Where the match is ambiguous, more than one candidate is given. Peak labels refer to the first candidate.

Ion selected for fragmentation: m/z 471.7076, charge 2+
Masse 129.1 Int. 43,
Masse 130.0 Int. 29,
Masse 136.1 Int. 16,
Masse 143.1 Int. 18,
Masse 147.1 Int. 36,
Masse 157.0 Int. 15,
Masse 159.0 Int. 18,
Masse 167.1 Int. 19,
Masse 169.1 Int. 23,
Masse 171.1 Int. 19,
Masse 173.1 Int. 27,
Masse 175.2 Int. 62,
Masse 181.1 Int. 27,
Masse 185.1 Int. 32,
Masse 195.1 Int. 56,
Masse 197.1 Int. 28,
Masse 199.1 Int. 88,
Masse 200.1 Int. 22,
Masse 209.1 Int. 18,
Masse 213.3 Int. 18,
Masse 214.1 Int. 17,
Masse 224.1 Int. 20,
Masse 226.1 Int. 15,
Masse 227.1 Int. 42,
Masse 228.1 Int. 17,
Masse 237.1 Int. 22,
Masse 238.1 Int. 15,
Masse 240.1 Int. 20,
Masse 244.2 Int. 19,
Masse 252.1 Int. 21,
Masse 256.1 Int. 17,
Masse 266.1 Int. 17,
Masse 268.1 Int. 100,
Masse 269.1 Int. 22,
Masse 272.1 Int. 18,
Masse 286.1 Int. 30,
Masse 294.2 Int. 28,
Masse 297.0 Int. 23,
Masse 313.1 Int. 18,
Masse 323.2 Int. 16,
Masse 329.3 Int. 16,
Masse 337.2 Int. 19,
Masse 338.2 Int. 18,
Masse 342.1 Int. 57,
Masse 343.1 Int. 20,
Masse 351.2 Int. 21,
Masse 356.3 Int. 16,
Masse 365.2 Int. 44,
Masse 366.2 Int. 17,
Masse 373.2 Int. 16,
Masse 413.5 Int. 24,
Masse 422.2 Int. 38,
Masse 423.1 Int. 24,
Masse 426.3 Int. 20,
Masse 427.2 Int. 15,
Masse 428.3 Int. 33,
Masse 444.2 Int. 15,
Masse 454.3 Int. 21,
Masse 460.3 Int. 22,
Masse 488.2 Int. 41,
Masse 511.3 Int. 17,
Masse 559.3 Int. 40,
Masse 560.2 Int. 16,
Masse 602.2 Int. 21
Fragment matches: 199.1 y2-H3PO4, 195.1 b2, 365.2 b8-H3PO4++, 488.2 b5, 559.3 b6, 286.1 y3-H3PO4, 297.0 y2, 167.1 a2, 560.2 b6 isotope
Suggested sequence: HGPPVAST[+79.9663]P (moderate); else HGPPVAS[+79.9663]TP (very weak)
Source protein: Ras-interacting protein 1 (Rasip1, Q3U0S6)
Residues: 953-961
Precursor neutral mass: 941.401 Da

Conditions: This one is from Mus musculus. Measurements were performed with Orbitrap Fusion Lumos as the instrument. Fragment m/z values are accurate only to about 0.5.